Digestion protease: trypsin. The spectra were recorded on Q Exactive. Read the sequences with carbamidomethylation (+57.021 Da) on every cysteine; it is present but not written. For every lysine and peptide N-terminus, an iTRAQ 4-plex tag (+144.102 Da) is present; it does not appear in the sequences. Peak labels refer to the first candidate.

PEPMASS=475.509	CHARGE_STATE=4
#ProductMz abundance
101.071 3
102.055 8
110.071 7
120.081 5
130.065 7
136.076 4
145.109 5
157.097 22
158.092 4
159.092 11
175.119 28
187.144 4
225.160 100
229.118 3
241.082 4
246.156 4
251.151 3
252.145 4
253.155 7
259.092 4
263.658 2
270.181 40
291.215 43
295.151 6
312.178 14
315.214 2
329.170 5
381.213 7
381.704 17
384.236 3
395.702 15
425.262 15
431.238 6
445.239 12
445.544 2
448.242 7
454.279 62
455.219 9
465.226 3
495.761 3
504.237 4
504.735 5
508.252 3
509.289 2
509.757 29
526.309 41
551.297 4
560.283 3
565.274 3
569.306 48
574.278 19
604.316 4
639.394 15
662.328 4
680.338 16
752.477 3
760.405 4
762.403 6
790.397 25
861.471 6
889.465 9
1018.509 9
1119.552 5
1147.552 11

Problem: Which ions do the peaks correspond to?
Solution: 102.06 imm(E) | 110.07 imm(H) | 145.11 intact tag | 158.09 y1-NH3 | 159.09 imm(W) | 175.12 y1 | 263.66 y4^2 | 295.15 y2-NH3 | 312.18 y2 | 395.70 b5^2 | 425.26 y3 | 445.24 b6^2 | 509.76 b7^2 | 526.31 y4 | 565.27 b8-H2O^2 | 574.28 b8^2 | 604.32 b4 | 639.39 y5 | 752.48 y6 | 762.40 a5 | 790.40 b5 | 861.47 a6 | 889.47 b6 | 1018.51 b7 | 1119.55 a8 | 1147.55 b8

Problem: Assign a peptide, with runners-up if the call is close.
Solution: RESSWVEELLTLHR
Probability correct: 0.99